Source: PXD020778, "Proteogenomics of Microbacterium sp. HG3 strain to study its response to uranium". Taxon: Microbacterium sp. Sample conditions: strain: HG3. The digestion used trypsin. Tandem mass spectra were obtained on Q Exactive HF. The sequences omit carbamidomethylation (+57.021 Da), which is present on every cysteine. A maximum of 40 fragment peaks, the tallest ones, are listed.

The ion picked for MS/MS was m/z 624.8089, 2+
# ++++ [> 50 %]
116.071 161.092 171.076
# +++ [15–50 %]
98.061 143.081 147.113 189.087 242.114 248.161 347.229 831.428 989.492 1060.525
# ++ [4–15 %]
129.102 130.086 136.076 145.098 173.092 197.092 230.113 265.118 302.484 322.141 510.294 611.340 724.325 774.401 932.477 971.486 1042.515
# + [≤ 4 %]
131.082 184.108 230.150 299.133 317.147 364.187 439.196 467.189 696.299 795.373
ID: STAGTGYTYVTK (near certain, 99%)
Chemical formula: C55H85N13O20; Calculated monoisotopic mass: 1247.6034 Da; Precursor error: -0.1 ppm; Explained intensity: 77%; Bond coverage: 10 of 11; Source protein: 50S ribosomal protein L33 (rpmG, A0ACD4B5S9)
Explained peaks:
171.076 → b2-18
161.092 → a2
189.087 → b2
831.428 → y7
242.114 → b3-18
989.492 → y9
1060.525 → y10
248.161 → y2
147.113 → y1
347.229 → y3
136.076 → imm. Y
932.477 → y8
611.340 → y5
971.486 → y9-18
129.102 → y1-18
145.098 → int TA-28
510.294 → y4
774.401 → y6
130.086 → y1-17
230.113 → int TAG
1042.515 → y10-18
322.141 → int TGY
173.092 → int TA
265.118 → int YT
230.150 → y2-18
299.133 → b4-18
317.147 → b4
364.187 → int TYV